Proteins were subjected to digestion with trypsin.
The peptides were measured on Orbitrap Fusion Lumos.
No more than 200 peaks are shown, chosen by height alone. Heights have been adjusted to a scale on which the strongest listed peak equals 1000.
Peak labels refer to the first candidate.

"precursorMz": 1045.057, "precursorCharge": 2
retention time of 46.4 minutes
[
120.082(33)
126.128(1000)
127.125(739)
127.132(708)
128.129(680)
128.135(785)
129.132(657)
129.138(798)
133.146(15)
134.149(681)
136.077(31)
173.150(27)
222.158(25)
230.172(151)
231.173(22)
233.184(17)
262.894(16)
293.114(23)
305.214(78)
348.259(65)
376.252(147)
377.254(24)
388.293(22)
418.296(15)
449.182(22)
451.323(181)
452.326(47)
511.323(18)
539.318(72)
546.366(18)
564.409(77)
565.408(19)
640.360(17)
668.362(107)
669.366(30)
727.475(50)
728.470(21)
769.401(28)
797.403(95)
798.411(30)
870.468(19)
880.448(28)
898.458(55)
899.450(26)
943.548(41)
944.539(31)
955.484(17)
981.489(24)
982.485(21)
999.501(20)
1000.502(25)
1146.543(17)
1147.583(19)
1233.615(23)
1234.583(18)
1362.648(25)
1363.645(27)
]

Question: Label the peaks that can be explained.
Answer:
120.08 → imm(F)
126.13 → reporter ion
127.13 → reporter ion
127.13 → reporter ion
128.13 → reporter ion
128.14 → reporter ion
129.13 → reporter ion
129.14 → reporter ion
133.15 → reporter ion
134.15 → reporter ion
136.08 → imm(Y)
293.11 → int YE
305.21 → intact tag
348.26 → a1
376.25 → b1
377.25 → b1 iso1
451.32 → y1
452.33 → y1 iso1
511.32 → a2
539.32 → b2
564.41 → y2
565.41 → y2 iso1
640.36 → a3
668.36 → b3
669.37 → b3 iso1
727.48 → y3
797.40 → b4
798.41 → b4 iso1
880.45 → b5-H2O
898.46 → b5
943.55 → y5
981.49 → b6-H2O
982.49 → b6-H2O iso1
999.50 → b6
1233.62 → b8
1362.65 → b9
1363.65 → b9 iso1

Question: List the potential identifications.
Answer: [TMTpro]-AYEETTFSEYLK[TMTpro] (secure)

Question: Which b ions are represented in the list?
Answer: b1, b2, b3, b4, b5, b6, b8 and b9.

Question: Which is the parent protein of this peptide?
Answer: Rab proteins geranylgeranyltransferase component A 1 (Chm, Q9QXG2), residues 326 to 337.

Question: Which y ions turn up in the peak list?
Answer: y1, y2, y3 and y5.

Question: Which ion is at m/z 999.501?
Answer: The signal at m/z 999.501 is annotated b6: the first 6 residues (AYEETT), charge 1+.